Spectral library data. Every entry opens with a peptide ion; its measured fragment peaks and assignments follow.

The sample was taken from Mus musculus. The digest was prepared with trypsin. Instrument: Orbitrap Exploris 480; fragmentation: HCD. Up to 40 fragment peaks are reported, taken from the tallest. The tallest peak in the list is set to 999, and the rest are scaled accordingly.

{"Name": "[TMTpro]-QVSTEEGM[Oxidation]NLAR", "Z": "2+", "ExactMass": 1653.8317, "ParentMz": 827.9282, "MZ": [175.120, 230.172, 233.182, 300.169, 305.216, 405.280, 433.275, 473.285, 504.350, 532.345, 613.345, 619.379, 720.426, 742.388, 760.410, 773.914, 795.929, 810.442, 849.467, 950.516, 978.514, 1059.512, 1158.583, 1179.619, 1223.583, 1232.613, 1358.678, 1359.678, 1412.693, 1418.712, 1428.716, 1429.714, 1430.713, 1433.723, 1435.734, 1458.712, 1459.716, 1493.729, 1494.716, 1496.717], "height": [161, 52, 47, 95, 64, 45, 208, 45, 65, 114, 145, 46, 46, 102, 253, 52, 999, 56, 45, 43, 101, 110, 157, 44, 45, 49, 58, 81, 68, 61, 134, 349, 590, 241, 242, 61, 62, 55, 66, 63], "ion": ["y1", "", "", "", "tag ion", "a1", "b1", "y4", "a2", "b2", "y6-CH4SO", "b3", "b4", "y7-CH4SO", "", "", "parent-CH4SO 2+", "", "b5", "a6", "b6", "y10-CH4SO", "y11-CH4SO", "", "", "b9-CH4SO", "", "", "", "", "", "", "", "", "", "", "", "", "", ""]}
Assignment confidence: 99%

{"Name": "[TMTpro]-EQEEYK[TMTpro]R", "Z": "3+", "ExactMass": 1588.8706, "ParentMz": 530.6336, "MZ": [136.076, 156.078, 158.093, 175.120, 230.172, 233.182, 253.131, 305.216, 388.290, 389.267, 434.259, 450.270, 452.885, 490.297, 562.319, 578.821, 590.399, 691.363, 706.366, 706.868, 714.383, 714.880, 715.379, 717.888, 820.406, 1197.576, 1250.587, 1251.588, 1256.605, 1265.620, 1267.614, 1269.611, 1273.632, 1277.644, 1279.656, 1281.654, 1295.609, 1297.607, 1298.611, 1300.615], "height": [146, 50, 42, 260, 42, 64, 54, 71, 49, 999, 108, 56, 117, 48, 74, 50, 38, 75, 76, 93, 91, 377, 546, 153, 80, 47, 90, 112, 44, 110, 359, 460, 174, 64, 89, 84, 68, 77, 93, 77], "ion": ["imm. Y", "", "y1-NH3", "y1", "", "", "", "tag ion", "", "", "b1", "y4 2+", "", "", "b2", "y6 2+", "y2-NH3", "b3", "", "", "", "", "", "", "b4", "", "", "", "", "", "", "", "", "", "", "", "", "", "", ""]}
Assignment confidence: 99%

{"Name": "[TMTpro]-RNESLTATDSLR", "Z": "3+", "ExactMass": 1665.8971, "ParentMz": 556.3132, "MZ": [120.081, 158.093, 175.120, 305.216, 338.710, 375.237, 377.188, 405.182, 437.722, 446.727, 451.323, 481.276, 485.306, 503.288, 508.345, 524.295, 538.807, 558.336, 591.313, 609.392, 646.846, 662.351, 690.362, 753.393, 753.892, 755.897, 756.401, 763.400, 774.411, 886.445, 887.446, 890.455, 892.460, 951.441, 954.451, 956.458, 957.462, 963.516, 1138.566, 1206.604], "height": [93, 123, 774, 70, 96, 355, 298, 75, 119, 85, 99, 136, 67, 82, 94, 999, 69, 84, 143, 161, 350, 124, 121, 125, 302, 213, 287, 204, 77, 103, 208, 151, 178, 104, 101, 109, 134, 95, 88, 111], "ion": ["", "y1-NH3", "y1", "tag ion", "", "y3", "", "", "", "", "", "", "", "b6 2+", "", "", "b7 2+", "b2-NH3", "y5", "", "b9 2+", "y6", "b10 2+", "", "", "", "", "y7", "b4-NH3", "", "", "", "", "", "", "", "", "y9", "", "y11"]}
Assignment confidence: 90%